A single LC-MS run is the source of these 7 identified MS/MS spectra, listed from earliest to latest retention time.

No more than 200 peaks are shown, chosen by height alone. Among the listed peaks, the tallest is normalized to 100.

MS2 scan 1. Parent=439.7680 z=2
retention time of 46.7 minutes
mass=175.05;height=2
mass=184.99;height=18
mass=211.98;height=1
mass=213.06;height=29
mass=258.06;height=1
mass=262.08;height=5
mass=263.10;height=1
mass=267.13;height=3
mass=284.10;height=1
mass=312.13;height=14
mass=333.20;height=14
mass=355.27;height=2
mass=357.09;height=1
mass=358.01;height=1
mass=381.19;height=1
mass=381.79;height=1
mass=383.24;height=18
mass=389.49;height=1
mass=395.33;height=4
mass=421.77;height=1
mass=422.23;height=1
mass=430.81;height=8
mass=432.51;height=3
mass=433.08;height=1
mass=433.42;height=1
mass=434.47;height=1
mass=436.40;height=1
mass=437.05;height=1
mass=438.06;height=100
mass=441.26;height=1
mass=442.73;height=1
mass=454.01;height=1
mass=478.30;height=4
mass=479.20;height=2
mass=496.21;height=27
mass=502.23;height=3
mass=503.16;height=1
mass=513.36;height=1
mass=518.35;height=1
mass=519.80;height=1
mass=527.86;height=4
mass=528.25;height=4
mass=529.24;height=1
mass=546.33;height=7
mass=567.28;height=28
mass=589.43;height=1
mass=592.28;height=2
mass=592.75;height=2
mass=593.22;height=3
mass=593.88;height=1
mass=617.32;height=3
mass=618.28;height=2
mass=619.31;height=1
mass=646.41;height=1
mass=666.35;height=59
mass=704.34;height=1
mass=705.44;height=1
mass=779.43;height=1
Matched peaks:
175.05,y1
184.99,a2
213.06,b2
262.08,y2
312.13,b3
333.20,y3
355.27,a4
383.24,b4
430.81,precursor-H2O^2
478.30,y4-H2O
496.21,y4
528.25,b5-H2O
529.24,b5-H2O iso1
546.33,b5
567.28,y5
617.32,b6
666.35,y6
704.34,b7
705.44,b7 iso1
Peptide: VLVAYASR, 99%

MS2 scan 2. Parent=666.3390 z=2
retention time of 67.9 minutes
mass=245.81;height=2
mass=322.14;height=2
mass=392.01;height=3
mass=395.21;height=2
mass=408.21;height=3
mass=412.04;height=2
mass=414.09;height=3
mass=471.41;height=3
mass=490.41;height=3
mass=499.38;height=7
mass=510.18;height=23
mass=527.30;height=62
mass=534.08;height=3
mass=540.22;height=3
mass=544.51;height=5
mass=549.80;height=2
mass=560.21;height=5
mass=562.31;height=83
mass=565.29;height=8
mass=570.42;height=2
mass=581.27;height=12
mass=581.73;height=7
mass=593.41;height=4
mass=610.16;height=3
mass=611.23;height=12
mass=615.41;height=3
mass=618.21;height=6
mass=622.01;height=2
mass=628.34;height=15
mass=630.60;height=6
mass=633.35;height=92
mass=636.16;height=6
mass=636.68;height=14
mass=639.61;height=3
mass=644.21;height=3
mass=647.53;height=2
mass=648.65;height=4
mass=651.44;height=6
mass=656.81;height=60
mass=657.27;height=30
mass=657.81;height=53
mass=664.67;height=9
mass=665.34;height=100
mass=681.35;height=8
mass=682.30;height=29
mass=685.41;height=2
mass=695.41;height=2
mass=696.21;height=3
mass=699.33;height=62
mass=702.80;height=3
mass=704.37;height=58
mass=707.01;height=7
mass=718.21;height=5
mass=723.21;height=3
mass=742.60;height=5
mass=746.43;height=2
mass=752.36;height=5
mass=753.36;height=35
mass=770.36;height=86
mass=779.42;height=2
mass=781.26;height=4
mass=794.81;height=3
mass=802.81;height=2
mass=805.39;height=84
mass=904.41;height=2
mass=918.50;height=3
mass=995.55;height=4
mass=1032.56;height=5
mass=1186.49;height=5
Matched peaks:
408.21,y4
499.38,a5
510.18,b5-NH3
527.30,b5
562.31,y6
581.27,y12^2
611.23,b6-NH3
628.34,b6
633.35,y7
657.27,precursor-H2O^2
681.35,b7-H2O
682.30,b7-NH3
699.33,b7
704.37,y8
752.36,b8-H2O
753.36,b8-NH3
770.36,b8
805.39,y9
918.50,y10
1032.56,y11
Peptide: AVENITAAPGGGFK, 99%

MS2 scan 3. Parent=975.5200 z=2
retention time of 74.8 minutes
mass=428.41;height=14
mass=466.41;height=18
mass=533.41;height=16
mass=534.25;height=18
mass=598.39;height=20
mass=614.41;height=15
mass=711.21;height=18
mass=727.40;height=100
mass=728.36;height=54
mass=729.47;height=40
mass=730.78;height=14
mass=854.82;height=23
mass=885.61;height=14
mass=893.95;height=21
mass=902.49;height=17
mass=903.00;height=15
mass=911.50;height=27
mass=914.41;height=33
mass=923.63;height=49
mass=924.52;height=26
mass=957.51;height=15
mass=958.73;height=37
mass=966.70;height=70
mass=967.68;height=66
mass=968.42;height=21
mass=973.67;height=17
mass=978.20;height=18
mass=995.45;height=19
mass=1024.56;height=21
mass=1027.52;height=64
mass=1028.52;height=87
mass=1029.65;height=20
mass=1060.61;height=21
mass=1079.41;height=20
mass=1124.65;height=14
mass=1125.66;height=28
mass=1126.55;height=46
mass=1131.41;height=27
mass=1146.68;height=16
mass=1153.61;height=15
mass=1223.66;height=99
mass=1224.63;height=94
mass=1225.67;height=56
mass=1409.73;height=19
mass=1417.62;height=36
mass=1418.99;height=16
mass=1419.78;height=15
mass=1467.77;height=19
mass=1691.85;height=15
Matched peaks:
466.41,b4-H2O
533.41,y5
598.39,b6
727.40,b7
728.36,b7 iso1
902.49,b17^2
923.63,b9
924.52,b9 iso1
966.70,precursor-H2O^2
1024.56,b10
1027.52,y9
1125.66,b11
1126.55,y10
1223.66,y11
1224.63,y11 iso1
1409.73,y13
1417.62,b13
1691.85,y16-NH3
Peptide: IKELGGEPVTTYEGTVEK, 99%

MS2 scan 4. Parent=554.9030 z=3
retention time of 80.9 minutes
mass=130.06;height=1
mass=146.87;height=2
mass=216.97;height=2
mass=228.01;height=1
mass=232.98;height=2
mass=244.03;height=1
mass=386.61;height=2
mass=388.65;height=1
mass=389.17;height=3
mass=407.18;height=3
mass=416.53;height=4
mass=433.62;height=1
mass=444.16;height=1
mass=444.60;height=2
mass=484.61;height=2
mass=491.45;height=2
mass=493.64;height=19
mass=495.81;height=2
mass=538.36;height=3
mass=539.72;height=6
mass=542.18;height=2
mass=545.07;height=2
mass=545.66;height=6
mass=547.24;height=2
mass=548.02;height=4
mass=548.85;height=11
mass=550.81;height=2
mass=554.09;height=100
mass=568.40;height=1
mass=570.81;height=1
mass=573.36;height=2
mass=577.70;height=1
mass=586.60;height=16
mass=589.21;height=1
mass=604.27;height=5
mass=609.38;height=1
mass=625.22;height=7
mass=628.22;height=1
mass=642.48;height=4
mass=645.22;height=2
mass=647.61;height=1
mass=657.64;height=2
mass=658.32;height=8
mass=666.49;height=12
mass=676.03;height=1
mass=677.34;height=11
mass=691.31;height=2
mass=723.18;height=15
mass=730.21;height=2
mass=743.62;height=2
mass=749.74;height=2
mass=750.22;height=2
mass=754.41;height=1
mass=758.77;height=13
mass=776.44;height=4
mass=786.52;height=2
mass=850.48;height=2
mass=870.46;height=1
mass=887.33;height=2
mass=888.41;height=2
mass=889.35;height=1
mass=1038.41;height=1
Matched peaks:
130.06,y1-NH3
386.61,b7^2
389.17,y7^2
444.60,b8^2
484.61,b9-H2O^2
491.45,y4
493.64,b9^2
542.18,b10-H2O^2
548.85,precursor-H2O^3
568.40,y10-H2O^2
586.60,b11^2
625.22,b6
666.49,b12^2
677.34,y6
723.18,b13^2
749.74,b14-H2O^2
758.77,b14^2
776.44,y7
887.33,b8
1038.41,y9
Peptide: HADDADFDVDAC[+57.0215]LAK, 99%

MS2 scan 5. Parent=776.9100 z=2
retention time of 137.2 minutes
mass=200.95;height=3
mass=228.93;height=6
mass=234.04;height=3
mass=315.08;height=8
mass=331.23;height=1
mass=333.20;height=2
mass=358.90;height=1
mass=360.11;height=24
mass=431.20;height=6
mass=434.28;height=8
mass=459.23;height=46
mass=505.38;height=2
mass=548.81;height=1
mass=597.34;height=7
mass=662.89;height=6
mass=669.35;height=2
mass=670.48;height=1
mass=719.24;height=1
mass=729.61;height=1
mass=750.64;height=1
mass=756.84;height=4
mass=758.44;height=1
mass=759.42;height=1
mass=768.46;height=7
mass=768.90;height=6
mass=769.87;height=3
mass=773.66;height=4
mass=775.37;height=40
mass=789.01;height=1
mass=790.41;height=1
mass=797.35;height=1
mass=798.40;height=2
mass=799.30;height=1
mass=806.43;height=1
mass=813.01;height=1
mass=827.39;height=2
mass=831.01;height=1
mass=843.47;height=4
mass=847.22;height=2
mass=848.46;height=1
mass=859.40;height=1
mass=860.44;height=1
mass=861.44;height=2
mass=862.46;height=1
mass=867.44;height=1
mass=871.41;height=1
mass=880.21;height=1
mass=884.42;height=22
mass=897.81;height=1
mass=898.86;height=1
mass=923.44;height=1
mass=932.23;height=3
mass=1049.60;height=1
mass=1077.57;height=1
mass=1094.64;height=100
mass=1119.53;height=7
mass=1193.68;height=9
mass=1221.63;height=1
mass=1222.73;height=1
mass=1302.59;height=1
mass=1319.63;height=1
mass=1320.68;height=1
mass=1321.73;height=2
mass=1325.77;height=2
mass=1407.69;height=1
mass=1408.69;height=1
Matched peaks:
234.04,y2
315.08,y3-H2O
360.11,b3
431.20,a4
434.28,y4
459.23,b4
597.34,y11^2
662.89,y12^2
884.42,y8
1094.64,y10
1119.53,b10
1193.68,y11
Peptide: DLMVPLSEYATVSK, 99%

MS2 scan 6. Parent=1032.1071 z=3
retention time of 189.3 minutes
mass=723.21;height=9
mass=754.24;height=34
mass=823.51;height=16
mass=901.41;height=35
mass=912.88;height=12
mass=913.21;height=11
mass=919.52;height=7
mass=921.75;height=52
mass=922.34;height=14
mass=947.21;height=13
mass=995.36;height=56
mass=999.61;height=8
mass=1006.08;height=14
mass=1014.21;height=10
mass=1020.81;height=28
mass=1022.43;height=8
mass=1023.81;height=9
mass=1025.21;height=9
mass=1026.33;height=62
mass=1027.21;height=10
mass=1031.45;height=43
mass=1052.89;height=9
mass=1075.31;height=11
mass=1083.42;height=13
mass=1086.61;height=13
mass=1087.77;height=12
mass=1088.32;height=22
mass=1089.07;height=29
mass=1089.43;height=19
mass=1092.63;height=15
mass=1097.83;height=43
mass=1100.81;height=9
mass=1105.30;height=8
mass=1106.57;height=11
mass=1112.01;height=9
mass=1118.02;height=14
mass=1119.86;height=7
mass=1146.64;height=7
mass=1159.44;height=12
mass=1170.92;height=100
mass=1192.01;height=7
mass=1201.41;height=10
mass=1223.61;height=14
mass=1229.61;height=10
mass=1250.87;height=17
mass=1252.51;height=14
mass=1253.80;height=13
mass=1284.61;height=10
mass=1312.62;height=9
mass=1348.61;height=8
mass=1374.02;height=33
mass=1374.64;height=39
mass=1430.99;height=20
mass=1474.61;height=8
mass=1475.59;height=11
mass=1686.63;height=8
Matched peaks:
754.24,y6
901.41,y7
919.52,b7
921.75,y15^2
995.36,y16^2
1026.33,precursor-H2O^3
1052.89,y17^2
1097.83,b18^2
1105.30,b9
1170.92,b19^2
1201.41,y9
1250.87,b20^2
1252.51,b10
1312.62,y10-H2O
1374.02,b22^2
1430.99,b23^2
1474.61,b24^2
Peptide: YPGFYYQADFPGQDDENWFC[+57.0215]FVNSK, 90%

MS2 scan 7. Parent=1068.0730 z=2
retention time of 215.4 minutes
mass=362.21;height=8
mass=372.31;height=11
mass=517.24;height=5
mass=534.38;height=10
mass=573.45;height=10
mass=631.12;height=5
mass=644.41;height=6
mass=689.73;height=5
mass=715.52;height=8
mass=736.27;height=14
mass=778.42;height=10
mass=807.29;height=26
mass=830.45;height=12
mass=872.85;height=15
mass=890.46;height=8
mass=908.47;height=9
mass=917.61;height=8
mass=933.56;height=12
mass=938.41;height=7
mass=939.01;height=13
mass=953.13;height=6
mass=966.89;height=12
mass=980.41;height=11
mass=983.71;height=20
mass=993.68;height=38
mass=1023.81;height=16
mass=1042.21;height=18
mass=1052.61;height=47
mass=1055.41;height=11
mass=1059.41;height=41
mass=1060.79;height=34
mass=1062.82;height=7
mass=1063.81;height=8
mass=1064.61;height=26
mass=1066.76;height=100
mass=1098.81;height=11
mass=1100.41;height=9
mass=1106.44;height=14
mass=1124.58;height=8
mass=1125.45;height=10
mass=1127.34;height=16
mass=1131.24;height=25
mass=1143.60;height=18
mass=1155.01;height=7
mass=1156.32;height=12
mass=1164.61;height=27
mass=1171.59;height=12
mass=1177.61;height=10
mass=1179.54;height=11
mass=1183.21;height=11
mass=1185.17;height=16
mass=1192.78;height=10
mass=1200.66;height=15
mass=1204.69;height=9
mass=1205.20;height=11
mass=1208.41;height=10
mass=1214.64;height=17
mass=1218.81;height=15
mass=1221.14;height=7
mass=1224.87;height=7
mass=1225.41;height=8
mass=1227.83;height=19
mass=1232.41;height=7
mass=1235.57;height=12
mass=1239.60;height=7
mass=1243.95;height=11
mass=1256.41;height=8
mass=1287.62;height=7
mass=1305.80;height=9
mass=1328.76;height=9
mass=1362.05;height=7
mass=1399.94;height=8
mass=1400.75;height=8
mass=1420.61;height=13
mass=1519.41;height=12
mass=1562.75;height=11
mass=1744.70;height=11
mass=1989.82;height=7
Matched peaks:
573.45,y5
644.41,y6
715.52,y7
736.27,b7
807.29,b8
830.45,y8
890.46,b9-H2O
908.47,b9
993.68,y9
1059.41,precursor-H2O^2
1064.61,y10
1124.58,b11-H2O
1227.83,y11
1287.62,b12-H2O
1305.80,b12
1328.76,y12
1399.94,y13
1400.75,y13 iso1
1420.61,b13
1562.75,b15 or y14
1744.70,b17-H2O
Peptide: YGPIAAYATYAYDAATVLLK, 99%

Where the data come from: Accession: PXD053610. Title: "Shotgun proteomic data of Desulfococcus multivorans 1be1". The sample derives from Desulfococcus multivorans DSM 2059. Conditions of this sample: strain: 1be1 (DSM 2059); material: cells; extract: whole-cell lysate, tryptic digest (soluble proteins, shotgun). Digestion was done with trypsin. The instrument used was Bruker Daltonics amaZon series. Fragments were measured at unit resolution, so match them within 0.5 m/z.